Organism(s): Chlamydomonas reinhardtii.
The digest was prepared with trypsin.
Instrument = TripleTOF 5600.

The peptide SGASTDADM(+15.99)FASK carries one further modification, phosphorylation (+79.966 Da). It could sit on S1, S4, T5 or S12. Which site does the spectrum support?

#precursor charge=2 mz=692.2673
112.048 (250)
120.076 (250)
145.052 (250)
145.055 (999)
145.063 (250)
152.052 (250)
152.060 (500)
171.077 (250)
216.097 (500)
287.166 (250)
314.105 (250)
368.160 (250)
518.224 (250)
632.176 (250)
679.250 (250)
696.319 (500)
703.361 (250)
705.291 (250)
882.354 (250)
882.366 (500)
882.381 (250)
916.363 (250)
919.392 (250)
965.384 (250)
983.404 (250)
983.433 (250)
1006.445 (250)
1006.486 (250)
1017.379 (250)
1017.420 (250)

Localized to S12: SGASTDADM(+15.99)FAS(+79.97)K. The ions y2 at 314.105 and y5 at 679.250 fit S12 and not T5. The signal assigned to y2 at 314.105 and y5 at 679.250 is compatible with S12 and not with S4. With the modification on S12 there is a fit to b2 at 145.063, b3 at 216.097 and y2 at 314.105; with it on S1 there is not.

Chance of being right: 0.99
Explained peaks: 314.11 -> y2; 679.25 -> y5; 145.06 -> b2; 216.10 -> b3; 287.17 -> y3-H3PO4; 882.37 -> y8-H3PO4; 983.40 -> y9-H3PO4